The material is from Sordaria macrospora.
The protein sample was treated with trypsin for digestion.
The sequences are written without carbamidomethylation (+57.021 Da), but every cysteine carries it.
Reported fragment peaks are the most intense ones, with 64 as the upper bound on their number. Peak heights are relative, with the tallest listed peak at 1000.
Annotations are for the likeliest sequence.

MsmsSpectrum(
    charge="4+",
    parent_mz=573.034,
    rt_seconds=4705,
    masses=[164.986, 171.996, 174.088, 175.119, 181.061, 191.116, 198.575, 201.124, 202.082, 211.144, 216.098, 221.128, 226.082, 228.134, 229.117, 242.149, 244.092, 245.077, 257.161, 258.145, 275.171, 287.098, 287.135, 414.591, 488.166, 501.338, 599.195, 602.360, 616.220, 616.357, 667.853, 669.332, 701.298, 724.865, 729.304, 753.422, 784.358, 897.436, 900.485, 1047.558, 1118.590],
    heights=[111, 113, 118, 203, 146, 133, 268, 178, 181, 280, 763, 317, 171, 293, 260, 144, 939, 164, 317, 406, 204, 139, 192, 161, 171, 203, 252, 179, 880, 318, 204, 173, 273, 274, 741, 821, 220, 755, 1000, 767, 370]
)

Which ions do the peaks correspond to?
174.088 int. NS-CO, 201.124 int. DL-CO, 202.082 int. NS, 216.098 a2, 226.082 b2-H2O, 228.134 int. LN, 229.117 int. DL, 242.149 int. IQ, 244.092 b2, 245.077 int. ED, 257.161 y2-H2O, 258.145 y2-NH3, 275.171 y2, 287.135 int. SQA, 488.166 b4, 501.338 y4, 599.195 b6-NH3, 616.220 b6, 729.304 b7, 753.422 y6, 900.485 y7, 1047.558 y8, 1118.590 y9

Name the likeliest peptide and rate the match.
NEDEAGILNSQAFFHDLIQK
Chance of being right: 99%

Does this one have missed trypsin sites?
None were missed.

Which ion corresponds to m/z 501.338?
The ion at m/z 501.338 is y4, corresponding to the last 4 residues (LIQK), charge 1+.

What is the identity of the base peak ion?
The m/z 900.485 peak is y7, meaning the last 7 residues (FHDLIQK), charge 1+.

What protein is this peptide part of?
Acyl-protein thioesterase 1 (SMACR_05471, A0A8S8ZH91), residues 90 to 109.